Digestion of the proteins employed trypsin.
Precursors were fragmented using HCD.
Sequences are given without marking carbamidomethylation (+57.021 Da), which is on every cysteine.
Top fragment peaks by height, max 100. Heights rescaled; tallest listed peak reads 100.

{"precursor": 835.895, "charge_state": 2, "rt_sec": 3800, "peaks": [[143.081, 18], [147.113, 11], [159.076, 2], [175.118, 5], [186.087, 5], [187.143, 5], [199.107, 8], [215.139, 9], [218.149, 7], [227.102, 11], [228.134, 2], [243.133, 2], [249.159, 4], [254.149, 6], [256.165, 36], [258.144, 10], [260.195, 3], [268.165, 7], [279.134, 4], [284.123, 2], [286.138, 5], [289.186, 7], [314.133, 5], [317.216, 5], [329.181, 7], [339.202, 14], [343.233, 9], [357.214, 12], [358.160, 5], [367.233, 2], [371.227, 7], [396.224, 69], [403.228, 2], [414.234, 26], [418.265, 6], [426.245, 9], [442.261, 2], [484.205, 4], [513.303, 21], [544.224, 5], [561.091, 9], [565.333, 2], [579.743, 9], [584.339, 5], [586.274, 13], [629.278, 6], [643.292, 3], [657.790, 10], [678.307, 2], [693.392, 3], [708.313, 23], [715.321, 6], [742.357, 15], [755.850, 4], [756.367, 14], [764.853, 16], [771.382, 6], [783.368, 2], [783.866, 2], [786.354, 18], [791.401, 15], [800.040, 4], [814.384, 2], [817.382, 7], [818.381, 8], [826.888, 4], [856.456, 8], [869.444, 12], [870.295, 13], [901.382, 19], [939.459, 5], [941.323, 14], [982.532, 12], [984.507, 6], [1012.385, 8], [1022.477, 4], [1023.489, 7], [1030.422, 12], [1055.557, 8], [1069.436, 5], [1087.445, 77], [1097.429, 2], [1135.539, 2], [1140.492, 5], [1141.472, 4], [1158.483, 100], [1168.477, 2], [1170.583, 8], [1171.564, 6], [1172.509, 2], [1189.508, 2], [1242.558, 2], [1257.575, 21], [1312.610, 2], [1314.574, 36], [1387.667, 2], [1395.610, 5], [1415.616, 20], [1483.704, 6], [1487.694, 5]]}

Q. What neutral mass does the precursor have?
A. With 1.00728 as the proton mass, (m/z − 1.00728) × 2 = 1669.775 Da.

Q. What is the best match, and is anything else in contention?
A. (carb)-VLTGVAGEDAECHAAK (prob. 99%)

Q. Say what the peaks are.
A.
m/z 143.08: b1
m/z 147.11: y1
m/z 159.08: int. TG
m/z 187.14: int. LT-CO
m/z 215.14: int. LT
m/z 218.15: y2
m/z 228.13: int. GVA
m/z 256.17: b2
m/z 258.14: int. TGV
m/z 289.19: y3
m/z 329.18: int. TGVA
m/z 339.20: b3-H2O
m/z 357.21: b3
m/z 371.23: int. LTGV
m/z 396.22: b4-H2O
m/z 414.23: b4
m/z 426.25: y4
m/z 513.30: b5
m/z 544.22: y10^2
m/z 579.74: y11^2
m/z 584.34: b6
m/z 586.27: y5
m/z 629.28: y12^2
m/z 657.79: y13^2
m/z 708.31: y14^2
m/z 715.32: y6
m/z 755.85: y15-H2O^2
m/z 764.85: y15^2
m/z 786.35: y7
m/z 826.89: p-H2O^2
m/z 901.38: y8
m/z 1030.42: y9
m/z 1069.44: y10-H2O
m/z 1087.45: y10
m/z 1158.48: y11
m/z 1314.57: y13
m/z 1415.62: y14

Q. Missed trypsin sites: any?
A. Count: 0.